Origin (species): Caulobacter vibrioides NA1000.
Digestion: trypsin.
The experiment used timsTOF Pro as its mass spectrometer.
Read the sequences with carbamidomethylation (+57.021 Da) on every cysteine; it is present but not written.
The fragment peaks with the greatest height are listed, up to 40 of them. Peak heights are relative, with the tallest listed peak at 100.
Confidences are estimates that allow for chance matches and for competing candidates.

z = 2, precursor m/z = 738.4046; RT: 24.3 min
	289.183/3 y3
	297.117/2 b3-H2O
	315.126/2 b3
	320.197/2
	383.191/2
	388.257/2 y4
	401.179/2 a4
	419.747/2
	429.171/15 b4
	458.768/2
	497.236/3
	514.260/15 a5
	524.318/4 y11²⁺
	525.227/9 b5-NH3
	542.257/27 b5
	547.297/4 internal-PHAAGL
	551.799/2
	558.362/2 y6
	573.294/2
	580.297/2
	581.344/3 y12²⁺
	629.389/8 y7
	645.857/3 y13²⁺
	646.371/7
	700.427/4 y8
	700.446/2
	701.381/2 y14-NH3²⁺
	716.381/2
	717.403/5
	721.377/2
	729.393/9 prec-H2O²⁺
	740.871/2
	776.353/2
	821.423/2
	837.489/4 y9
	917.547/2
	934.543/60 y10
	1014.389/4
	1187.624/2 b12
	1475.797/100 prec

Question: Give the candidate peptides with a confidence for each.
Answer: GQENIPHAAGLVAAK (high)

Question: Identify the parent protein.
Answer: 1-acyl-sn-glycerol-3-phosphate acyltransferase (CCNA_02302, A0A0H3CA30), residues 62 to 76.

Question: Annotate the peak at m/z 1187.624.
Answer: Ion: b12. m/z: 1187.624. Corresponds to the first 12 residues (GQENIPHAAGLV), charge 1+.

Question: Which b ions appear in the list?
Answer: b3, b4, b5 and b12.